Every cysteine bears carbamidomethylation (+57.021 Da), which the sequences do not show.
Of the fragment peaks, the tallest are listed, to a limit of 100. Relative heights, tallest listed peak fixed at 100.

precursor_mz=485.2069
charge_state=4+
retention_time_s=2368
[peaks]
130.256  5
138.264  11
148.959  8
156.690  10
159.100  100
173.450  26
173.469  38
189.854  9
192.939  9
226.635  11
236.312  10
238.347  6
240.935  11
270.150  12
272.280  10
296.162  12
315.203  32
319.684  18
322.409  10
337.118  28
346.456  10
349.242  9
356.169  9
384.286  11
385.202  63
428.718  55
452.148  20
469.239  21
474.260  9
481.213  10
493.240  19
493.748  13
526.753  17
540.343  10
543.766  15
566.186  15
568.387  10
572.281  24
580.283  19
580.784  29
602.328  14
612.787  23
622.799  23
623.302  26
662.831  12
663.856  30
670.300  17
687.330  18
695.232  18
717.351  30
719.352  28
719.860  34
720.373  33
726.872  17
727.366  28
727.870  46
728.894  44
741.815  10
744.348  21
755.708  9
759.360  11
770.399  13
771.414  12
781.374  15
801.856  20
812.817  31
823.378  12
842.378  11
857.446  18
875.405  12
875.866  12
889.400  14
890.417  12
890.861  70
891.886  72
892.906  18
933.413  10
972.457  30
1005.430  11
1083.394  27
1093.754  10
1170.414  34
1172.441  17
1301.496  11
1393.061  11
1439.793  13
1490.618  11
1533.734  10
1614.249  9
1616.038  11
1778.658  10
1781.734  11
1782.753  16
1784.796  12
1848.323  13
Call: DGM(ox)DNETGTESMVSHRR (near certain, 99%)
PTMs: oxidation on M3; Error: -1.0 ppm; Cleavages seen: 14 of 16; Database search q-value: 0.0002; Protein match: Segment polarity protein dishevelled homolog DVL-1 (Dvl1, P51141); Position in protein: 129-145; Organism: Mus musculus; Measured neutral mass: 1936.798 Da
Peak labels:
z1 159.100
z3²⁺ 226.635
z4²⁺ 270.150
z2 315.203
z5²⁺ 319.684
c3 337.118
z6²⁺ 385.202
z7²⁺ 428.718
c4 452.148
z8²⁺ 493.240
z9²⁺ 543.766
c5 566.186
z10²⁺ 572.281
z11²⁺ 622.799
z11²⁺ M+1 623.302
z12²⁺ 687.330
c6 695.232
z13²⁺ 744.348
z14²⁺ 801.856
c15²⁺ 812.817
z7+H 857.446
c16²⁺ 890.861
c10 1083.394
c11 1170.414

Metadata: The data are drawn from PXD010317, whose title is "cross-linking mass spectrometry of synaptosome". The sample was obtained from Mus musculus. Cross-linking mass spectrometry with the MS-cleavable cross-linker DSSO was used to map protein-protein interactions and complex architecture in synaptosome and microsome fractions from mouse hippocampus and cerebellum. Each preparation was fractionated by strong cation exchange and the later, higher-charged fractions were analysed by LC-MS. Conditions of this sample: run type: fraction series; strain: C57BL/6; material: hippocampus; extract: synaptosome fraction; treatment: DSSO cross-linking; fraction: SCX fraction 18. The digest was prepared with trypsin. Fragment spectra were generated by ETD and measured on LTQ Orbitrap Elite.